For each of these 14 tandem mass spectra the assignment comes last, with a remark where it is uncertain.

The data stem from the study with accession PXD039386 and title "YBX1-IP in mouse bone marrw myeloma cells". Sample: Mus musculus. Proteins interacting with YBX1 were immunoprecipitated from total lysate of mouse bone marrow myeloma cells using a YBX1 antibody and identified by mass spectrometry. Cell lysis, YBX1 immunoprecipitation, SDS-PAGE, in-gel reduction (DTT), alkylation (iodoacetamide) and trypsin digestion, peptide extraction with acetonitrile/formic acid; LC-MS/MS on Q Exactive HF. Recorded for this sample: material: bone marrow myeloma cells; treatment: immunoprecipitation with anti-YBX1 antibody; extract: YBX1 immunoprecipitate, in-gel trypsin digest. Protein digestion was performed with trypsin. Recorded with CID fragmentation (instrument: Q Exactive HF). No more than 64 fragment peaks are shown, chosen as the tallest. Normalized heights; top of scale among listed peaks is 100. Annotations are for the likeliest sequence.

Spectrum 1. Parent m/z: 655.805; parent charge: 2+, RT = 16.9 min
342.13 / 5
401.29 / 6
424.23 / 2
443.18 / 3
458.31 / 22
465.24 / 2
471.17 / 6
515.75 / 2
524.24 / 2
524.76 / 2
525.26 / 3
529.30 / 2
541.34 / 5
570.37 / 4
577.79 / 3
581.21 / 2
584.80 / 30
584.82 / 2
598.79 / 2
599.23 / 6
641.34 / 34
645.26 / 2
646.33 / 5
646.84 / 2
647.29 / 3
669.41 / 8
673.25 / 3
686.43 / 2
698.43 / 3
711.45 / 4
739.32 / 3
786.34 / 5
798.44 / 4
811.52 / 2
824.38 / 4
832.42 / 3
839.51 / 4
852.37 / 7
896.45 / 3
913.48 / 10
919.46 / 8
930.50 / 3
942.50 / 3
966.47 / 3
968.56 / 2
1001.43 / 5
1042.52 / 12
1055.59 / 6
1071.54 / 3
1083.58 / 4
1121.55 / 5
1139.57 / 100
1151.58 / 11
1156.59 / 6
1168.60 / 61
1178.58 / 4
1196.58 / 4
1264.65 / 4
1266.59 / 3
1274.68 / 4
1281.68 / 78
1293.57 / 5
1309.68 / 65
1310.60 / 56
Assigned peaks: [(525.26, "y4+"), (832.42, "y6+ +H[Carbamidomethyl]I"), (919.46, "y7+ +S"), (524.76, "y8++ +E"), (673.25, "b5+"), (786.34, "b6+ +I"), (1001.43, "b8+ +TN"), (515.75, "y8-H2O++"), (645.26, "a5+"), (647.29, "parent-NH3++"), (1310.60, "parent+")]
Rank 1: DFESH[Carbamidomethyl]ITNYK, uncertain

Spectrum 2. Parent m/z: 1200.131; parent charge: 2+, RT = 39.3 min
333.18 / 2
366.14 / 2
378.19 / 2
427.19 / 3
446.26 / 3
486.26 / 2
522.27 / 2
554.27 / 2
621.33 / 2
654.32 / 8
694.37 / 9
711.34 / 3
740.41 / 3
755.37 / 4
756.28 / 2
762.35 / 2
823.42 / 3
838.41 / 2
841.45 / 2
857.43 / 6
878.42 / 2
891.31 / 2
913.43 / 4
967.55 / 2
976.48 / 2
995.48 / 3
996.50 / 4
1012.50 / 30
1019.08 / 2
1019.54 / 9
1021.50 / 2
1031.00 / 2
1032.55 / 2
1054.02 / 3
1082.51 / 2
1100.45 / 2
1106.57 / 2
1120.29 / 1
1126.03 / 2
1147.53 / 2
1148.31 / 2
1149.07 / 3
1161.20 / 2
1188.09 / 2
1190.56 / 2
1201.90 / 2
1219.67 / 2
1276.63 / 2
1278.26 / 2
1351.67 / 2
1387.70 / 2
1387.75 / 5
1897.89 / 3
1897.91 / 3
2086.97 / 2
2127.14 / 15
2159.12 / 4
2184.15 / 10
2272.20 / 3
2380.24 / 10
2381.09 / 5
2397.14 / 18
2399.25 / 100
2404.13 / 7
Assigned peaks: [(333.18, "y3+ +DAK"), (446.26, "y4+ +I"), (694.37, "y6+ +FT"), (823.42, "y7+ +E"), (1019.54, "y9+ +PV"), (1219.67, "y11+ +SL"), (1387.75, "y13+ +PA"), (2127.14, "y21+"), (2184.15, "y22+ +G"), (427.19, "b5+"), (654.32, "b7+ +LN"), (755.37, "b8+ +T"), (913.43, "b10+ +TG"), (1012.50, "b11+ +V"), (522.27, "b6-H2O+"), (838.41, "b9-H2O+"), (995.48, "b11-NH3+"), (2399.25, "parent+")]
Rank 1: [Carbamidomethyl]-ASGPGLNTTGVPASLPVEFTIDAK, favoured

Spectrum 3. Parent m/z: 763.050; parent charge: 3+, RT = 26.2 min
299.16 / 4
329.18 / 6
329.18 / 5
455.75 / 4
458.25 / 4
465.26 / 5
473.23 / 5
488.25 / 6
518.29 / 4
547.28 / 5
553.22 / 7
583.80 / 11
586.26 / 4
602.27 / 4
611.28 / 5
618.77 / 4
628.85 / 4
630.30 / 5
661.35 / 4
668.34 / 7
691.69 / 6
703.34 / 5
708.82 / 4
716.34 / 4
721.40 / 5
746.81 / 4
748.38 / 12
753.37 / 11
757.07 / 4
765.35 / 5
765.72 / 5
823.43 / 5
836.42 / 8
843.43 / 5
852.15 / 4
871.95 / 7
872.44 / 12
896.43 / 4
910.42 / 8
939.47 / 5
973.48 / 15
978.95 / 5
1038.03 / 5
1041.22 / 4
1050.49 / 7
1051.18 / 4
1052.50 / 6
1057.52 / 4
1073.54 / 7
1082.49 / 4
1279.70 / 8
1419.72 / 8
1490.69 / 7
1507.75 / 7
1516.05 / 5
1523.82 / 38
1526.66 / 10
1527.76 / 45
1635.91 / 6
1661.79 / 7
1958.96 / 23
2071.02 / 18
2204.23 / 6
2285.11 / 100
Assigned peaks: [(721.40, "y7+"), (836.42, "y8+ +D"), (973.48, "y9+ +H"), (843.43, "y15++"), (871.95, "y16++ +G"), (1958.96, "y18+ +SE"), (329.18, "b3+ +[Carbamidomethyl]-TGI"), (602.27, "b6+ +SEG"), (939.47, "b9+ +HTV"), (978.95, "b18++"), (872.44, "y16++ iso1")]
Rank 1: [Carbamidomethyl]-TGISEGHTVYIVHDGFEGLAK, outside chance

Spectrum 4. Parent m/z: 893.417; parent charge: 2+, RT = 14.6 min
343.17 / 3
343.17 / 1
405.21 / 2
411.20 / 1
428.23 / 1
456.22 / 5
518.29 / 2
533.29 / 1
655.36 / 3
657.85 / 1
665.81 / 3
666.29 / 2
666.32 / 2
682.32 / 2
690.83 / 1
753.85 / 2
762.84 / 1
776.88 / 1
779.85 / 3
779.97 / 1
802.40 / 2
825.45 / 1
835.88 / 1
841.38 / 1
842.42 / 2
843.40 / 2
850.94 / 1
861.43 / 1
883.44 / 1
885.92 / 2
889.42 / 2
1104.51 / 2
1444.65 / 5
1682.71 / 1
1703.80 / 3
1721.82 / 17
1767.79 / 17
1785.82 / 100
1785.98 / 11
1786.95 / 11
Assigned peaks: [(405.21, "y3+ +ETR"), (518.29, "y4+ +L"), (655.36, "y5+ +H"), (802.40, "y6+ +M[Oxidation]"), (889.42, "y7+ +S"), (1104.51, "y9+ +SQ"), (665.81, "y11++ +PE"), (1444.65, "y12+ +N"), (779.85, "y13++ +N"), (456.22, "b4+"), (682.32, "b6+ +PE"), (428.23, "a4+"), (1785.82, "parent+")]
Rank 1: NLNNPESQSM[Oxidation]HLETR, probable

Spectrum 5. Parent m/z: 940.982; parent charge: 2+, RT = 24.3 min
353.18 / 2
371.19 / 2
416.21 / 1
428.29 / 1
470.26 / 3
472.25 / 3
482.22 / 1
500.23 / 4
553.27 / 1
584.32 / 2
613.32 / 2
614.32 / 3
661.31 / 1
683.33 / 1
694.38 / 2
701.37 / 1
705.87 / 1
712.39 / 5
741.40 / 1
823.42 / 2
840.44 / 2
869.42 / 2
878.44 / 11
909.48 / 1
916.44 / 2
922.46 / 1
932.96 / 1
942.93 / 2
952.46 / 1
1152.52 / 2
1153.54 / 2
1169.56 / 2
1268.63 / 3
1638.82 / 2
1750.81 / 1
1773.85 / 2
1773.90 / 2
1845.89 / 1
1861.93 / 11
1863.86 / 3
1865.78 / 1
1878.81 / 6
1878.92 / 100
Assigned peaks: [(416.21, "y3+ +PD[Carbamidomethyl]K"), (553.27, "y4+ +H"), (878.44, "y7+ +PVE"), (1169.56, "y9+ +QY"), (1268.63, "y10+ +V"), (1638.82, "y13+ +QEL"), (371.19, "b3+ +ELQ"), (500.23, "b4+ +E"), (613.32, "b5+ +L"), (712.39, "b6+ +V"), (840.44, "b7+ +Q"), (1152.52, "y9-NH3+"), (353.18, "b3-H2O+"), (482.22, "b4-H2O+"), (694.38, "b6-H2O+"), (823.42, "b7-NH3+"), (470.26, "QELV internal")]
Rank 1: ELQELVQYPVEHPD[Carbamidomethyl]K, uncertain; ELQELVQYPVEH[Carbamidomethyl]PDK, outside chance; ELQELVQYPVEHPDK[Carbamidomethyl], outside chance

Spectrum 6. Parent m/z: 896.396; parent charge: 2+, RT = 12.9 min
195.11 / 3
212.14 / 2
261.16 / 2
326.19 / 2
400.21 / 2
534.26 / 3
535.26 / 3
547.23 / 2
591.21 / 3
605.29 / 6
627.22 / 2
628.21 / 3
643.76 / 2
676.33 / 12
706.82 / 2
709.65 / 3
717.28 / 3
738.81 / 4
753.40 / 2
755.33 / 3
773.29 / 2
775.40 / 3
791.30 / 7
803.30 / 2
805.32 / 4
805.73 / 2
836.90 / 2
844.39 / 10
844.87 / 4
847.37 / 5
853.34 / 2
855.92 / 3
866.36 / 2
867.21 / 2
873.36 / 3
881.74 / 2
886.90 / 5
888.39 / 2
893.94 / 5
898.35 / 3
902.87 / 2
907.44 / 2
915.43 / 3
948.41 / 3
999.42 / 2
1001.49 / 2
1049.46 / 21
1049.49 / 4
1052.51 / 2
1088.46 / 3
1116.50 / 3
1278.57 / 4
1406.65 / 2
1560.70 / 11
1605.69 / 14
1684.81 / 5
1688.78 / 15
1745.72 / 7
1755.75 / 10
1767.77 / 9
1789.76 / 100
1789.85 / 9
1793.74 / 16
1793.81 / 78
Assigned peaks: [(261.16, "y2+ +NK"), (534.26, "y5+ +SGE"), (605.29, "y6+ +A"), (676.33, "y7+ +A"), (775.40, "y8+ +V"), (1001.49, "y10+ +PE"), (1116.50, "y11+ +D"), (1605.69, "y16+"), (547.23, "b6+"), (791.30, "b8+ +ED"), (773.29, "b8-H2O+")]
Rank 1: VSTN[Deamidated]GSEDPEVAASGENK, probable

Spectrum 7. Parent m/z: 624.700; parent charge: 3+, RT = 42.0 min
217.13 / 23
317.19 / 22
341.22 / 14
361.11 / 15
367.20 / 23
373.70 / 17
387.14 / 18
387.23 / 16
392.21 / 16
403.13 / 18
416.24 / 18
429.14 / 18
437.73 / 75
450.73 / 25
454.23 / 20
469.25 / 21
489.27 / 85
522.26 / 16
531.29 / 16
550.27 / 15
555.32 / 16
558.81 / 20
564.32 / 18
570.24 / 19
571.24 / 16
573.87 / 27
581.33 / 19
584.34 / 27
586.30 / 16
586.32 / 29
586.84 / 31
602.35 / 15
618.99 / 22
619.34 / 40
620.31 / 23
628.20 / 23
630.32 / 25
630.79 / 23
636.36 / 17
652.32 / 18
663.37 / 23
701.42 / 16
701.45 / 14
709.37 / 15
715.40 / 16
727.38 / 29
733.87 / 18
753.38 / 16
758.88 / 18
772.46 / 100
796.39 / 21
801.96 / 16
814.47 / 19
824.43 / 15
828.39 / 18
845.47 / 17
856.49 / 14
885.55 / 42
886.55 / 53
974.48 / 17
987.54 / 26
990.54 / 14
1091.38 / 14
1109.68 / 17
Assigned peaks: [(392.21, "y4+"), (489.27, "y5+ +P"), (602.35, "y6+ +L"), (701.42, "y7+ +V"), (772.46, "y8+ +A"), (885.55, "y9+ +L"), (814.47, "y15++"), (373.70, "b6++"), (437.73, "b7++ +Q"), (987.54, "b8+ +L"), (586.32, "b10++ +LA"), (584.34, "y6-H2O+"), (555.32, "y11-NH3++"), (217.13, "a2+")]
Rank 1: PFKPFEQLLAVLPSASK, secure

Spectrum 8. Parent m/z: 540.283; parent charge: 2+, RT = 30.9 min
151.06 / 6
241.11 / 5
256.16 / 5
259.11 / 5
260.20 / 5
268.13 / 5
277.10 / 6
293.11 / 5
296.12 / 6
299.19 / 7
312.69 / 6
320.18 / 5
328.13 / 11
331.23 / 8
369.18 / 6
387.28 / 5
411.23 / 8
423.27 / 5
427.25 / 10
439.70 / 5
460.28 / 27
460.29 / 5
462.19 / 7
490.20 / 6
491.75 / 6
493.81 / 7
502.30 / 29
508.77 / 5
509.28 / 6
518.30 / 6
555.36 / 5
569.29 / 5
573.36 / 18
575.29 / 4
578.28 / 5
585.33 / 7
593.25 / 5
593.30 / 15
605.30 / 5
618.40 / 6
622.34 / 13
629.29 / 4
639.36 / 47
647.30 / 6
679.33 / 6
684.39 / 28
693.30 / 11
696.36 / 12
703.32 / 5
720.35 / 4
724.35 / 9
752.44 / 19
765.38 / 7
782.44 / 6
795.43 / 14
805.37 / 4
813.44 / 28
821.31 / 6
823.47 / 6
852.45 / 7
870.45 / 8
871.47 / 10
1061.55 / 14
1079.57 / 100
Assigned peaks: [(502.30, "y4+"), (639.36, "y5+ +H"), (320.18, "y5++"), (752.44, "y6+ +I"), (823.47, "y7+ +A"), (328.13, "b3+ +C[Pyro-carbamidomethyl]LA"), (578.28, "b5+ +IH"), (693.30, "b6+ +D"), (622.34, "y5-NH3+"), (460.28, "y8-NH3++"), (1079.57, "parent+")]
Rank 1: C[Pyro-carbamidomethyl]LAIHDVIR, favoured

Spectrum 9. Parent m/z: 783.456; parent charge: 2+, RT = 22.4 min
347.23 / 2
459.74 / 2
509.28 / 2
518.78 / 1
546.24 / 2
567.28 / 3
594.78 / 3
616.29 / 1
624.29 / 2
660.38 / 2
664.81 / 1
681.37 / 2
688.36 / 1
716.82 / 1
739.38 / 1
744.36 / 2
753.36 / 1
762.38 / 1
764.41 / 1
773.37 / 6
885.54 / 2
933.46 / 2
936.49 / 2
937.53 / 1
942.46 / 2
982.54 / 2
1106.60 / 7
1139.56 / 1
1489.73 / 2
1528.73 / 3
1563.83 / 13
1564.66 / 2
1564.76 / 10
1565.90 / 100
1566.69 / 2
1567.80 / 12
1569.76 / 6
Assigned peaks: [(347.23, "y3+ +VTK"), (885.54, "y9+"), (681.37, "b6+"), (936.49, "b9+ +GPT"), (1106.60, "b11+ +VA"), (459.74, "b9-H2O++"), (509.28, "b10-H2O++"), (1565.90, "parent+")]
Rank 1: ARPQDLGPTVAIVTK, favoured

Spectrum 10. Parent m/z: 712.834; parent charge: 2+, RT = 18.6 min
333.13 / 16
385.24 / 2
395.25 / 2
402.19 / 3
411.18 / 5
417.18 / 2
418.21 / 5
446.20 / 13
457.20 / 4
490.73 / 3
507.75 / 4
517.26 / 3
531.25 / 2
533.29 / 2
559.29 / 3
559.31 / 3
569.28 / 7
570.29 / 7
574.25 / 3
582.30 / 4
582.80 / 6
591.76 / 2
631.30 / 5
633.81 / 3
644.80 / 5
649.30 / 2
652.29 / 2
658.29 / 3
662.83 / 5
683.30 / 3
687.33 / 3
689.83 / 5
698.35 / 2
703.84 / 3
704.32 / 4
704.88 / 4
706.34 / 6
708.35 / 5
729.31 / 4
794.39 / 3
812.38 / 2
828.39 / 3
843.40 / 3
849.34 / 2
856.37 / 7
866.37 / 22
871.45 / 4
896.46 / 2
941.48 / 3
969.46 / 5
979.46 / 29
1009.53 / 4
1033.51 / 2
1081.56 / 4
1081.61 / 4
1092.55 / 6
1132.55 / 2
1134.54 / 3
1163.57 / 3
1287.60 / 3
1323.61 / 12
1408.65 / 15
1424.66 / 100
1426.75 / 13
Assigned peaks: [(569.28, "y4+"), (706.34, "y5+ +H"), (866.37, "y6+ +C[Carbamidomethyl]"), (979.46, "y7+ +L"), (1092.55, "y8+ +I"), (1163.57, "y9+ +A"), (582.30, "y9++"), (1323.61, "y10+ +C[Carbamidomethyl]"), (333.13, "b3+ +TC[Carbamidomethyl]A"), (446.20, "b4+ +I"), (559.29, "b5+ +L"), (856.37, "b7+ +C[Carbamidomethyl]H"), (969.46, "b8+ +I"), (1132.55, "b9+ +Y"), (418.21, "a4+"), (828.39, "a7+"), (703.84, "parent-H2O++"), (704.32, "parent-NH3++"), (411.18, "LC[Carbamidomethyl]H internal")]
Rank 1: TC[Carbamidomethyl]AILC[Carbamidomethyl]HIYHH, secure

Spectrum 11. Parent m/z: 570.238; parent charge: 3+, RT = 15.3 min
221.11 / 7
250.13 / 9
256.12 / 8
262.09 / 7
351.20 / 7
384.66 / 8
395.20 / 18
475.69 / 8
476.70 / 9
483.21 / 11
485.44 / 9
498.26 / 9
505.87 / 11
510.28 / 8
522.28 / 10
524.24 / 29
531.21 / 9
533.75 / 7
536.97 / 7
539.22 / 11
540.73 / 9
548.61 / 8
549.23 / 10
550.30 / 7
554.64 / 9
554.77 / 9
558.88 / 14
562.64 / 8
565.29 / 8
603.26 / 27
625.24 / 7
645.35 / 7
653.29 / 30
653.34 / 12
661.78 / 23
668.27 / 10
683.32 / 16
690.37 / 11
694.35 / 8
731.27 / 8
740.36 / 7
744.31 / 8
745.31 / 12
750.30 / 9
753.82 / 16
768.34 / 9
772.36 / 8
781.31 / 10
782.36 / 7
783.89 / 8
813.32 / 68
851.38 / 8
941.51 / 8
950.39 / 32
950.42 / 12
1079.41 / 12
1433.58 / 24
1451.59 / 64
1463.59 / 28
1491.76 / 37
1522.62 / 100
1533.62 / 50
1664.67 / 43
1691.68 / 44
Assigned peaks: [(395.20, "y3+ +YGR"), (524.24, "y4+ +E"), (653.29, "y5+ +E"), (813.32, "y6+ +C[Carbamidomethyl]"), (950.39, "y7+ +H"), (475.69, "y7++"), (1079.41, "y8+ +E"), (661.78, "y10++ +DK"), (1451.59, "y11+ +E"), (1522.62, "y12+ +A"), (531.21, "y8-H2O++"), (1433.58, "y11-H2O+")]
Rank 1: WAEDKEHC[Carbamidomethyl]EEYGR, secure

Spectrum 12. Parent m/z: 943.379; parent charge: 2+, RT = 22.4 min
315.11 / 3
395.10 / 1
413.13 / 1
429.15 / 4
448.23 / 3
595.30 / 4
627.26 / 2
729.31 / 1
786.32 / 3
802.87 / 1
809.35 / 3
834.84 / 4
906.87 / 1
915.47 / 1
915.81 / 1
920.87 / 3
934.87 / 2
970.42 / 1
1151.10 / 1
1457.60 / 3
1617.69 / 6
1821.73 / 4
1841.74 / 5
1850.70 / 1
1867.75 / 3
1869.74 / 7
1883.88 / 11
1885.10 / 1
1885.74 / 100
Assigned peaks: [(448.23, "y3+ +SWR"), (595.30, "y4+ +F"), (970.42, "y7+ +NM[Oxidation]N"), (1457.60, "y11+"), (786.32, "y12++ +N"), (834.84, "y13++ +P"), (315.11, "b2+ +[Carbamidomethyl]-C[Carbamidomethyl]P"), (429.15, "b3+ +N"), (627.26, "b5+ +PT"), (934.87, "parent-NH3++"), (1885.74, "parent+")]
Rank 1: [Carbamidomethyl]-C[Carbamidomethyl]PNPTC[Carbamidomethyl]ENM[Oxidation]NFSWR, probable

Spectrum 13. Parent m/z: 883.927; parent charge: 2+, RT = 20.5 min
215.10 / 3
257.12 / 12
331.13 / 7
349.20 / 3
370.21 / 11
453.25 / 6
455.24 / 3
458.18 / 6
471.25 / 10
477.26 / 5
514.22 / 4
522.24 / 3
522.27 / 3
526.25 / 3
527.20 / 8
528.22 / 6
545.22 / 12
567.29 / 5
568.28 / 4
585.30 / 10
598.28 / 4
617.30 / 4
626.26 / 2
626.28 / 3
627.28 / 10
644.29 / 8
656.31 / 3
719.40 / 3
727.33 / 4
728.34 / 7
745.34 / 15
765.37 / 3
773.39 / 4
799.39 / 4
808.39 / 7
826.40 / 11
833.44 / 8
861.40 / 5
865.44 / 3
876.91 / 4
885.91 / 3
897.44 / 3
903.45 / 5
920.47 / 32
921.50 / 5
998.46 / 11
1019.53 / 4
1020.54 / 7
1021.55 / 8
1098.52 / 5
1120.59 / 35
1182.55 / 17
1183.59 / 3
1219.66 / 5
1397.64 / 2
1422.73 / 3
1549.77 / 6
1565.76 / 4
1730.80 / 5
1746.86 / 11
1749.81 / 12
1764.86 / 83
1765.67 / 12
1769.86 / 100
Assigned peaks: [(998.46, "y9+"), (1182.55, "y11+ +PS"), (1397.64, "y13+ +TN"), (257.12, "b2+ +[Carbamidomethyl]-AQ"), (370.21, "b3+ +I"), (471.25, "b4+ +T"), (585.30, "b5+ +N"), (826.40, "b8+ +PSG"), (897.44, "b9+ +A"), (765.37, "y6-H2O+"), (453.25, "b4-H2O+"), (567.29, "b5-H2O+"), (568.28, "b5-NH3+"), (808.39, "b8-H2O+")]
Rank 1: [Carbamidomethyl]-AQITNPSGASTEC[Carbamidomethyl]FVK, uncertain

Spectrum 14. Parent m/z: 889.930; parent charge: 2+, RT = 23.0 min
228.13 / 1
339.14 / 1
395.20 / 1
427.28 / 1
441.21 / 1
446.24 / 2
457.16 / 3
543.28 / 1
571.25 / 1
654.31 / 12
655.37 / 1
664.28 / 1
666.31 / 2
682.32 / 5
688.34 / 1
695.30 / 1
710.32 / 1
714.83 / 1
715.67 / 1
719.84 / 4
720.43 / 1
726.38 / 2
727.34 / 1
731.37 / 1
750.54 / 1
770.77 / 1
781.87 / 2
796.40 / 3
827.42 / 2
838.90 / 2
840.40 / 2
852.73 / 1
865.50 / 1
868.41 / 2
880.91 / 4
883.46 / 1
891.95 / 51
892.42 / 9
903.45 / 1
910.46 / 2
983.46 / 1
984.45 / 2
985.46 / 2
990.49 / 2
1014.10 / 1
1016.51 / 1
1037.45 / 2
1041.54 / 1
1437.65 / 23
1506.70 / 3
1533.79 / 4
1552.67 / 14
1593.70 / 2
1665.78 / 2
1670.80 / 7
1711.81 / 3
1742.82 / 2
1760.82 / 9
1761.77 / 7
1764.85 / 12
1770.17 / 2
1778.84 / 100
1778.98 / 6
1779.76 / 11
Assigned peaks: [(682.32, "y5+"), (983.46, "y8+ +SVD"), (1437.65, "y12+"), (1552.67, "y13+ +D"), (1665.78, "y14+ +L"), (796.40, "b7+"), (883.46, "b8+ +S"), (710.32, "y12-H2O++"), (880.91, "parent-H2O++")]
Rank 1: LLDPEDISVDH[Carbamidomethyl]PDEK, outside chance; LLDPEDISVDHPDE[Carbamidomethyl]K, outside chance; LLDPEDISVDHPD[Carbamidomethyl]EK, outside chance